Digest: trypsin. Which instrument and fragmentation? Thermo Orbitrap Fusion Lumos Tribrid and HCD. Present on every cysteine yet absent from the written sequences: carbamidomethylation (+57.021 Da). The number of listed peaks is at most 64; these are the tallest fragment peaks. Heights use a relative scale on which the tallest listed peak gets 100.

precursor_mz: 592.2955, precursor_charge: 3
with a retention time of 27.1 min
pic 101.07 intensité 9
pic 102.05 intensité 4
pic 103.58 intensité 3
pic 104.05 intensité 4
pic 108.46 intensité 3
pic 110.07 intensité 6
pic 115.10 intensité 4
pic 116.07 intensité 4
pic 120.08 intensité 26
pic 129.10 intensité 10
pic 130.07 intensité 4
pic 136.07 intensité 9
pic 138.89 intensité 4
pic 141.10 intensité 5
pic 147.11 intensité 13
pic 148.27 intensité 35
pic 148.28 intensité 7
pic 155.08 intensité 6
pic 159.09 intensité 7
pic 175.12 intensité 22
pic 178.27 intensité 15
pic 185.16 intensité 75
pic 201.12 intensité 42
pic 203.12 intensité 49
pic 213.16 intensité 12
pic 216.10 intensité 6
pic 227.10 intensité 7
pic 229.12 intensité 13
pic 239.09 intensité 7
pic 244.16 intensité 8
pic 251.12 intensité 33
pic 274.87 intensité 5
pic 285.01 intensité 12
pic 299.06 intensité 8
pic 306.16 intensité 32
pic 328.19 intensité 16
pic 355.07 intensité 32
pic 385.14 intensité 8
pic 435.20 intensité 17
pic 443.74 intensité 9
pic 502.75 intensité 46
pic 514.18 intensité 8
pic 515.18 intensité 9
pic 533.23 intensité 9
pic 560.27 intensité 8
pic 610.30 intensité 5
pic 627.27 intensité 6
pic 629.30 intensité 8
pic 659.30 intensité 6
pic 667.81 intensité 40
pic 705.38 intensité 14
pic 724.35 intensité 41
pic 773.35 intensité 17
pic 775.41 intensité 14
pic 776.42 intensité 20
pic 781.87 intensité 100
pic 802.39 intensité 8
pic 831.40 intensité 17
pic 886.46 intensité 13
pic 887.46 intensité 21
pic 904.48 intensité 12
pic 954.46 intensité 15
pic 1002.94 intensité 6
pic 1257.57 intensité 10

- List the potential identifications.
  LVDISQDNALRDEMR
Confidence: very high, 99%

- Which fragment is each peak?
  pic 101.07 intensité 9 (imm Q)
pic 102.05 intensité 4 (imm E)
pic 103.58 intensité 3 (?)
pic 104.05 intensité 4 (imm M)
pic 108.46 intensité 3 (?)
pic 110.07 intensité 6 (?)
pic 115.10 intensité 4 (?)
pic 116.07 intensité 4 (?)
pic 120.08 intensité 26 (?)
pic 129.10 intensité 10 (?)
pic 130.07 intensité 4 (?)
pic 136.07 intensité 9 (?)
pic 138.89 intensité 4 (?)
pic 141.10 intensité 5 (?)
pic 147.11 intensité 13 (?)
pic 148.27 intensité 35 (?)
pic 148.28 intensité 7 (?)
pic 155.08 intensité 6 (?)
pic 159.09 intensité 7 (?)
pic 175.12 intensité 22 (y1)
pic 178.27 intensité 15 (?)
pic 185.16 intensité 75 (a2)
pic 201.12 intensité 42 (internal IS)
pic 203.12 intensité 49 (?)
pic 213.16 intensité 12 (b2)
pic 216.10 intensité 6 (internal SQ)
pic 227.10 intensité 7 (?)
pic 229.12 intensité 13 (internal DI)
pic 239.09 intensité 7 (?)
pic 244.16 intensité 8 (?)
pic 251.12 intensité 33 (?)
pic 274.87 intensité 5 (?)
pic 285.01 intensité 12 (?)
pic 299.06 intensité 8 (?)
pic 306.16 intensité 32 (y2)
pic 328.19 intensité 16 (b3)
pic 355.07 intensité 32 (?)
pic 385.14 intensité 8 (?)
pic 435.20 intensité 17 (y3)
pic 443.74 intensité 9 (?)
pic 502.75 intensité 46 (y8^2)
pic 514.18 intensité 8 (?)
pic 515.18 intensité 9 (?)
pic 533.23 intensité 9 (?)
pic 560.27 intensité 8 (y9^2)
pic 610.30 intensité 5 (?)
pic 627.27 intensité 6 (?)
pic 629.30 intensité 8 (?)
pic 659.30 intensité 6 (y11-NH3^2)
pic 667.81 intensité 40 (y11^2)
pic 705.38 intensité 14 (?)
pic 724.35 intensité 41 (y12^2)
pic 773.35 intensité 17 (y13-NH3^2)
pic 775.41 intensité 14 (?)
pic 776.42 intensité 20 (?)
pic 781.87 intensité 100 (y13^2)
pic 802.39 intensité 8 (y6-NH3)
pic 831.40 intensité 17 (y14^2)
pic 886.46 intensité 13 (?)
pic 887.46 intensité 21 (?)
pic 904.48 intensité 12 (?)
pic 954.46 intensité 15 (?)
pic 1002.94 intensité 6 (?)
pic 1257.57 intensité 10 (?)

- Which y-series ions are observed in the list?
  y1, y2, y3, y8, y9, y11, y12, y13 and y14.